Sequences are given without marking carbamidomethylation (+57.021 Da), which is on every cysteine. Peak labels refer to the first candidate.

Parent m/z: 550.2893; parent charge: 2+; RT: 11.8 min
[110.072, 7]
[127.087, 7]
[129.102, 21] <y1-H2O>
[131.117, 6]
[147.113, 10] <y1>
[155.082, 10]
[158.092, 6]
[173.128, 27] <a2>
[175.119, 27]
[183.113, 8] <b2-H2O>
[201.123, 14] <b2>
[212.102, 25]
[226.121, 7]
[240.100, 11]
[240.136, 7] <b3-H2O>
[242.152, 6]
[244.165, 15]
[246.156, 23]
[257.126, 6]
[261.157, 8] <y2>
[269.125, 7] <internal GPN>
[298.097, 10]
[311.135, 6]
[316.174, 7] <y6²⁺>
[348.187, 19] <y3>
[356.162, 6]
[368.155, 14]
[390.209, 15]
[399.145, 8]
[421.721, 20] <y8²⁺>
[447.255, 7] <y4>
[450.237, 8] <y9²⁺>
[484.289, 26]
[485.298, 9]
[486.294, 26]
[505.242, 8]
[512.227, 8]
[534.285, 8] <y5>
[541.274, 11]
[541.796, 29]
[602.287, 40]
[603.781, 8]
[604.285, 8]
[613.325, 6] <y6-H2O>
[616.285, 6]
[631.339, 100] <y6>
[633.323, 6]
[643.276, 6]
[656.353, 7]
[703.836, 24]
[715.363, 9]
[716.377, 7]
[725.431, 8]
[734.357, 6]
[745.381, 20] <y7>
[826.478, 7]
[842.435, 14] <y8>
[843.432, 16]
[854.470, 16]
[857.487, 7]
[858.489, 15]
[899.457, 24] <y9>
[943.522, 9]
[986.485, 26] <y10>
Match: LSGPNPSVSNK [0.99]
Monoisotopic mass: 1098.5669 Da
Intensity explained: 40%
From protein: Thy-1 membrane glycoprotein (THY1, F6QMY2)
Protein positions: 151-161
Precursor neutral mass: 1098.564 Da
Order not shown by the fragments: none

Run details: Taxon: Bos taurus. Experimental condition: strain: Holstein; material: rumen epithelium. Enzyme used for proteolysis: trypsin. Spectra were recorded on Q Exactive HF using HCD fragmentation.